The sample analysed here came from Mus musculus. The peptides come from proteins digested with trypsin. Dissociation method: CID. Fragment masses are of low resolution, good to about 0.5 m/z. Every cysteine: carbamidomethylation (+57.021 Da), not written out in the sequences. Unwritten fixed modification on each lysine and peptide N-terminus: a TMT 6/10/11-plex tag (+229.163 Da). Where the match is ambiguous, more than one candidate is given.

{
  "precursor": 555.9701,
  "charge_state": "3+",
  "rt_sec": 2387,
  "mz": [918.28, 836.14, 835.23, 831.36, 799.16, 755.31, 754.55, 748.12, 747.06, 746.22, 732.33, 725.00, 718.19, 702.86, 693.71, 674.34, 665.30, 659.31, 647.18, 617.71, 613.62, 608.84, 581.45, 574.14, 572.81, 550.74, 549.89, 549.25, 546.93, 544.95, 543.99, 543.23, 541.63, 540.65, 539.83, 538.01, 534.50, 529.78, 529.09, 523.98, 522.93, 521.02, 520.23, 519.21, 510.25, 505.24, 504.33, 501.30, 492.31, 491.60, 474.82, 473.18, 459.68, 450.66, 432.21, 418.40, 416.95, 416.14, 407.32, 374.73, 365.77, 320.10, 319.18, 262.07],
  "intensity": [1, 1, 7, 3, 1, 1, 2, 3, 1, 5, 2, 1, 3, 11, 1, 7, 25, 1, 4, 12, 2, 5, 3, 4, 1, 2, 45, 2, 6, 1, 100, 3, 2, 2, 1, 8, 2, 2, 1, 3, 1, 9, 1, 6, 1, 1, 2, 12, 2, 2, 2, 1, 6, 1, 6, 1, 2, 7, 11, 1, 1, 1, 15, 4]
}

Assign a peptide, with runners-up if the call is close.
SGVSGTLSTQSLGSR, very strong, 99%

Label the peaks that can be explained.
{"y2": 262.07, "y3": 319.18, "b7-H2O++": 407.32, "b7++": 416.14, "y4": 432.21, "b8++": 459.68, "y9++": 474.82, "y5-H2O or b9-H2O++": 501.30, "y5": 519.21, "y5 isotope": 520.23, "precursor-H2O+++": 549.89, "b11-H2O++": 608.84, "b11++": 617.71, "y6": 647.18, "b12-H2O++": 665.30, "b12++": 674.34, "b13++": 702.86, "b6": 718.19, "b7": 831.36, "y8": 835.23, "y8 isotope": 836.14}

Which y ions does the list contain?
y2, y3, y4, y5, y6, y8 and y9.

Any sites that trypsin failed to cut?
None.

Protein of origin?
Protein Aster-A (Gramd1a, Q8VEF1), residues 54 to 68.

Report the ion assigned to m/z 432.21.
The peak at m/z 432.21 comes from y4, that is, the last 4 residues (LGSR), charge 1+.